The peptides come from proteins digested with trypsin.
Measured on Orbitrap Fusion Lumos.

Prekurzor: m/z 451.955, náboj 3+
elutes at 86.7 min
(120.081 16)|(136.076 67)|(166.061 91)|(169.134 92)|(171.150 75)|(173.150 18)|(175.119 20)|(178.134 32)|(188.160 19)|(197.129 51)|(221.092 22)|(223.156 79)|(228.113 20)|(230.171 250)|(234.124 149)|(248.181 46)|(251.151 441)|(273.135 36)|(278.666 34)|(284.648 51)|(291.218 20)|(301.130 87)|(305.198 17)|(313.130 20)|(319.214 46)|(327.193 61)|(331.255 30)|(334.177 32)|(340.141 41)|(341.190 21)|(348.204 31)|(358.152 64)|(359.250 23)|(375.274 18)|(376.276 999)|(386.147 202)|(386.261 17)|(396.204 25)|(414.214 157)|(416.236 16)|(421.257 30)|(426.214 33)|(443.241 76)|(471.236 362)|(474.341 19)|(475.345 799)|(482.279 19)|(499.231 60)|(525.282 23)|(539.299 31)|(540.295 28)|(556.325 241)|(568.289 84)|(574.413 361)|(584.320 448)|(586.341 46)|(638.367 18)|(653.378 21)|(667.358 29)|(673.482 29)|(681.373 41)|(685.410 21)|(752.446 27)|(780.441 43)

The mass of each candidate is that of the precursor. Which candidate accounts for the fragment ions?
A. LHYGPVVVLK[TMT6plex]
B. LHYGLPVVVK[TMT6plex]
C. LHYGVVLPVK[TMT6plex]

B. Matched ions (b and y): 8 for A, 11 for B and 5 for C.

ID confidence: confident
Peak labels:
376.276	y1+
475.345	y2+
574.413	y3+
673.482	y4+
251.151	b2+
414.214	b3+
471.236	b4+
584.320	b5+
681.373	b6+
341.190	b6++
780.441	b7+
359.250	y1-NH3+
396.204	b3-H2O+
223.156	a2+
443.241	a4+
556.325	a5+
653.378	a6+
752.446	a7+
169.134	PV-CO internal
197.129	PV internal
221.092	YG internal
273.135	HY-CO internal
301.130	HY internal
334.177	YGL internal
358.152	HYG internal
136.076	imm(Y)
230.171	cleaved tag